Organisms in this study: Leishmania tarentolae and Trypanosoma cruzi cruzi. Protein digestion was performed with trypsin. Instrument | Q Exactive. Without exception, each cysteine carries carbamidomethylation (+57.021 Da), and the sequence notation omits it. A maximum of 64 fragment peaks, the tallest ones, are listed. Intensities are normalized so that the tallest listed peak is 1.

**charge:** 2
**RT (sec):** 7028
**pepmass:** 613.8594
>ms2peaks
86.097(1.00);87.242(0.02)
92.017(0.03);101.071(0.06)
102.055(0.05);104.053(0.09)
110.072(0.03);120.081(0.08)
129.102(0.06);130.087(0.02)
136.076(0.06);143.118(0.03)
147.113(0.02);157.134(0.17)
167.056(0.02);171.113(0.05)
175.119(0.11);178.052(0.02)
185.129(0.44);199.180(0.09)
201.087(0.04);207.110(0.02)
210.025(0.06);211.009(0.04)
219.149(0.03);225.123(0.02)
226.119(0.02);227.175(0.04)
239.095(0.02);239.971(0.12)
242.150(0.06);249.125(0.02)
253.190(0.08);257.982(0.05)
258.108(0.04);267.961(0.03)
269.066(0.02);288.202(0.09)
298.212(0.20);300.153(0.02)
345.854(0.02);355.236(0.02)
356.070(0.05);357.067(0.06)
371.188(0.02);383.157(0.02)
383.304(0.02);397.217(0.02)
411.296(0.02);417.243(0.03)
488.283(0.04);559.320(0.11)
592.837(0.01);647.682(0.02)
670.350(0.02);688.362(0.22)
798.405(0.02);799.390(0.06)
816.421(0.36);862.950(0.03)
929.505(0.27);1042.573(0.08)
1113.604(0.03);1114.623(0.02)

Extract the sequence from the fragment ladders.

The precursor, m/z 613.8594 with charge state 2+, has neutral mass 1225.704 Da.

y series, C-terminal residue first, counted from water plus a proton (19.018):
y1 175.119: +156.101 = R
y2 288.202: +113.083 = L/I
y3 417.243: +129.041 = E
y4 488.283: +71.040 = A
y5 559.320: +71.037 = A
y6 688.362: +129.042 = E
y7 816.421: +128.059 = Q
y8 929.505: +113.084 = L/I
Beyond the last y ion, up to the whole peptide (MH+): 297.21 = residues left unassigned

Reading from the N-terminal end, the b series starts at a proton (1.007):
b2 185.129: +184.122 = a gap, perhaps A + L/I
b3 298.212: +113.083 = L/I
b4 411.296: +113.084 = L/I

Putting the steps together: <gap 184.122>LLQEAAELR. This is not a full sequence. L = Leu or Ile.

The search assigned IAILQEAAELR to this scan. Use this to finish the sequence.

IA weighs 184.121, for the gap of 184.122.
Total: 1225.703 Da calculated, 1225.704 Da from the precursor.

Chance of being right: 0.99
Annotated peaks:
immonium L/I 86.097
immonium Q 101.071
immonium E 102.055
a2 157.134
y1 175.119
b2 185.129
int IL-28 199.180
int EA 201.087
int IL 227.175
int LQ 242.150
int QE 258.108
y2 288.202
b3 298.212
int ILQ 355.236
a4 383.304
b4 411.296
y3 417.243
y4 488.283
y5 559.320
y6-18 670.350
y6 688.362
y7-18 798.405
y7-17 799.390
y7 816.421
y8 929.505